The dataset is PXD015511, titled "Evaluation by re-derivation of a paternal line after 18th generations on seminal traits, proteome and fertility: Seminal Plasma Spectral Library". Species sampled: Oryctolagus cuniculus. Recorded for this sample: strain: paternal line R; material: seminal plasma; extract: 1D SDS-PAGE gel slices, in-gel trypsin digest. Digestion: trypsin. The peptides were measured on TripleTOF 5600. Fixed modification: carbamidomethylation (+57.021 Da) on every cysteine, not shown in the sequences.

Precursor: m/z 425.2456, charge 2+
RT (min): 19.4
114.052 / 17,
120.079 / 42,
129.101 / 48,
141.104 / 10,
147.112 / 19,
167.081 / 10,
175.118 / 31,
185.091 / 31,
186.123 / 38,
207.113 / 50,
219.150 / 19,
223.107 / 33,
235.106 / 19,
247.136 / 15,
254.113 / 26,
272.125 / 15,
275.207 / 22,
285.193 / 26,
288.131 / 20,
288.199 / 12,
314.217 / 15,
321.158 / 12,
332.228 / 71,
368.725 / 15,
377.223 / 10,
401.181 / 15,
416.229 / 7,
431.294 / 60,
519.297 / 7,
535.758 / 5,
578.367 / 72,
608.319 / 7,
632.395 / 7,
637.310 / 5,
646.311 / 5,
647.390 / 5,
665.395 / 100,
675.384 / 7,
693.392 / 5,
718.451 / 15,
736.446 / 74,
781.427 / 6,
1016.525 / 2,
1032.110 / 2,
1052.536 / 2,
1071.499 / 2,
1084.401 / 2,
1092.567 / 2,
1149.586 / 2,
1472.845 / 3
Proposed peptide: [Acetyl]-AASFVGKK
Assignment confidence: very strong, 99%
Modifications: acetylation on the N-terminus; Elemental formula: C39H64N10O11; Theoretical neutral mass: 848.4756 Da; Precursor error: +1.2 ppm; Bond coverage: 7 of 7; Source protein: Inosine triphosphate pyrophosphatase (ITPA, G1SL03); Protein's organism: Oryctolagus cuniculus; Observed mass: 848.477 Da; Residues whose order the peaks leave open: none
Assignments: imm. F 120.079; y1-H2O 129.101; y1 147.112; b2-H2O 167.081; b2 185.091; internal GK 186.123; internal SF-CO 207.113; internal SF 235.106; b3-H2O 254.113; b3 272.125; y2 275.207; internal VGK 285.193; y3-H2O 314.217; y3 332.228; y7^2 368.725; b4-H2O 401.181; y4 431.294; y5 578.367; y6-H2O 647.390; y6 665.395; y7 736.446